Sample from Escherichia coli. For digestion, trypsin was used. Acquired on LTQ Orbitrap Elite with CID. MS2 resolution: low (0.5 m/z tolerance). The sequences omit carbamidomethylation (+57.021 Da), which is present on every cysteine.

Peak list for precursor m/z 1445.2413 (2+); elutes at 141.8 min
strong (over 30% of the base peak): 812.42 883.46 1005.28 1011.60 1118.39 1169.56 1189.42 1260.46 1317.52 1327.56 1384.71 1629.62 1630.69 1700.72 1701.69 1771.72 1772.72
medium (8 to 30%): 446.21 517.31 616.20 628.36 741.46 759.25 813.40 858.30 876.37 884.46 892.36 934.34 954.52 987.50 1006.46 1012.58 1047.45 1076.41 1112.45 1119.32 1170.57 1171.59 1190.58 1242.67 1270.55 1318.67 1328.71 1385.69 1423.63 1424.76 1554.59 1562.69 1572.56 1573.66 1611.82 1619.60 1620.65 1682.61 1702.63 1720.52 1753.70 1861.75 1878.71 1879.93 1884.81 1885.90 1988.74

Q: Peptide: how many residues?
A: Residues: 32.

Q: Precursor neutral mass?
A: 2888.468 Da, from (m/z − 1.00728) × 2.

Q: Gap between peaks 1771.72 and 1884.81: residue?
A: The distance between the peaks is 113.09, which fits the residue mass of leucine or isoleucine (L/I), 113.08.

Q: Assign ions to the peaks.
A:
446.21 y4
517.31 y5 +A
616.20 y6 +V
812.42 y8 +PV
883.46 y9 +A
954.52 y10 +A
1011.60 y11 +G
1112.45 y12 +T
1169.56 y13 +G
1270.55 y14 +T
1327.56 y15 +G
1384.71 y16 +G
1572.56 y18 +MG
1629.62 y19 +G
1700.72 y20 +A
1771.72 y21 +A
1884.81 y22 +I
759.25 b8
858.30 b9 +V
1005.28 b10 +F
1118.39 b11 +I
1189.42 b12 +A
1260.46 b13 +A
1317.52 b14 +G
1562.69 b17 +MGG
1619.60 b18 +G
1720.52 b19 +T
1878.71 b21 +GT
1423.63 y17-H2O
1554.59 y18-H2O
1682.61 y20-H2O
1753.70 y21-H2O
1988.74 b23-H2O
813.40 y8 M+1
884.46 y9 M+1
1006.46 b10 M+1
1012.58 y11 M+1
1119.32 b11 M+1
1170.57 y13 M+1
1190.58 b12 M+1
1318.67 b14 M+1
1328.71 y15 M+1
1385.69 y16 M+1
1424.76 y17-H2O M+1
1573.66 y18 M+1
1620.65 b18 M+1
1630.69 y19 M+1
1701.69 y20 M+1
1772.72 y21 M+1
1885.90 y22 M+1

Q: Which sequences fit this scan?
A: AALEGADMVFIAAGMGGGTGTGAAPVVAEVAK (99%)